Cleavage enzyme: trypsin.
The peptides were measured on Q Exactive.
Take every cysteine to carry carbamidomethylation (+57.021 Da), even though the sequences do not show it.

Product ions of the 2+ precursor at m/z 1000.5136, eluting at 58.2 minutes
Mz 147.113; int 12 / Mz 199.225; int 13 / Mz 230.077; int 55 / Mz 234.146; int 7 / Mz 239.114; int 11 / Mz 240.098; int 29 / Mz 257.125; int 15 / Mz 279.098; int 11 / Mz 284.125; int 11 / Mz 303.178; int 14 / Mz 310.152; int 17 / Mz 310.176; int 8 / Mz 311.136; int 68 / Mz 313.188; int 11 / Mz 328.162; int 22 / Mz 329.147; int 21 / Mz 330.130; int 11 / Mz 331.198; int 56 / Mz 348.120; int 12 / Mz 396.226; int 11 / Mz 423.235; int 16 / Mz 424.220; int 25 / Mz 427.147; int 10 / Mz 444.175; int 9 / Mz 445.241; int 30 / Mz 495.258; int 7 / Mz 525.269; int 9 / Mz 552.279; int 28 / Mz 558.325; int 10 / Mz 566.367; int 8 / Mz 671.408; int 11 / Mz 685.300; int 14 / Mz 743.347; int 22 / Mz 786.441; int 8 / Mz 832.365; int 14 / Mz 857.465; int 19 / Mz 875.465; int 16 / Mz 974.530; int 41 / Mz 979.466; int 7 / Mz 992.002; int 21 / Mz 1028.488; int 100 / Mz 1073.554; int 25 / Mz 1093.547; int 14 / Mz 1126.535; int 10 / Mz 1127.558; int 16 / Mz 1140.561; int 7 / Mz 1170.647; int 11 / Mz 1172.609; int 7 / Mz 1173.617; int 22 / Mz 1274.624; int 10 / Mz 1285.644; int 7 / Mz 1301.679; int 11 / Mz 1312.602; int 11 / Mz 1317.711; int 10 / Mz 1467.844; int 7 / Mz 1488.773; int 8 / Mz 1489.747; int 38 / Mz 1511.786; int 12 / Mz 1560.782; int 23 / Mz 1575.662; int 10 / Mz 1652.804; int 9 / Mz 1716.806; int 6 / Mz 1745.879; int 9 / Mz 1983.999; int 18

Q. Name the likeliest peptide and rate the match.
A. QQALAGMQVSEADLLNPSK (near certain, 99%)

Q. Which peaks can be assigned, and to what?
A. 311.136: b(3)-NH3, 331.198: y(3), 445.241: y(4), 240.098: b(2)-NH3, 552.279: b(6)-NH3, 1073.554: y(10), 424.220: b(4)-NH3, 328.162: b(3), 992.002: precursor-NH3++, 857.465: y(8), 310.152: b(3)-H2O, 423.235: b(4)-H2O, 257.125: b(2), 147.113: y(1), 671.408: y(6), 313.188: y(3)-H2O, 239.114: b(2)-H2O, 558.325: y(5), 1652.804: b(16)-NH3, 786.441: y(7), 1172.609: y(11), 495.258: b(5)-NH3, 234.146: y(2)